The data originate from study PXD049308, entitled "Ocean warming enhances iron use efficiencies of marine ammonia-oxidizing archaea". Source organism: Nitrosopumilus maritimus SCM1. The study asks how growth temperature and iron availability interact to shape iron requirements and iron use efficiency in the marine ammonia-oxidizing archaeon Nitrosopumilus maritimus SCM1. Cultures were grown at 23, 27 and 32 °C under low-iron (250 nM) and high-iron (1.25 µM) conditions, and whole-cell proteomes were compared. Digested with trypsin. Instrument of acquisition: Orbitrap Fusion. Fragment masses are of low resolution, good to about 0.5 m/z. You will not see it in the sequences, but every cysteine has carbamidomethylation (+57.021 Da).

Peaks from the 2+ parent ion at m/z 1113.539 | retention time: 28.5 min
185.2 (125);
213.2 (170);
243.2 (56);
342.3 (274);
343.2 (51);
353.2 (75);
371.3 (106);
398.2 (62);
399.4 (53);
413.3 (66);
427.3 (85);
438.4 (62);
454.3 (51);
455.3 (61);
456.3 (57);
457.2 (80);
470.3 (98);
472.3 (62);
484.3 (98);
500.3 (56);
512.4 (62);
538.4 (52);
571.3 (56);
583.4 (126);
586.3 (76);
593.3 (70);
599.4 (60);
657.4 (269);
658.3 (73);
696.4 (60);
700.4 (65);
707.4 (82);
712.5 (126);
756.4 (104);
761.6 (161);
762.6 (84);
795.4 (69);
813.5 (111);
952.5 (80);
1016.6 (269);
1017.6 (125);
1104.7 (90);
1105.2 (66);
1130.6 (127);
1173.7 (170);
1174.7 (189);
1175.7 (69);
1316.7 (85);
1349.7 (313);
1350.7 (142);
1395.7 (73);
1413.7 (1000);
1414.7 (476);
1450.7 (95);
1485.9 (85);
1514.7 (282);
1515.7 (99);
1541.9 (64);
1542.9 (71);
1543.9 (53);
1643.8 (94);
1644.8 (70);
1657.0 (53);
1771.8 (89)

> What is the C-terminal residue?
Lysine (K).

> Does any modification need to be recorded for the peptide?
Yes, as follows: oxidation on M18.

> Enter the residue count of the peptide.
A total of 20 residues.

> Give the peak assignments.
1413.7  y12
1414.7  y12 isotope
1514.7  y13
342.3  b3
657.4  y5
1016.6  y8
213.2  b2
1130.6  y9
712.5  b7
583.4  b6
185.2  a2
1017.6  y8 isotope
813.5  b8
756.4  y6
1515.7  y13 isotope
484.3  a5
1643.8  y14
1104.7  parent-H2O++
1771.8  y16
1316.7  y11
427.3  a4
707.4  y12++
457.2  y3
586.3  y4
658.3  y5 isotope
1395.7  y12-H2O
1644.8  y14 isotope
795.4  b8-H2O
1541.9  a15
512.4  b5
438.4  b4-NH3
455.3  b4

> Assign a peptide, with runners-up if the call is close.
LVELGAETPGENPYVAEM(ox)YK
Reliability: high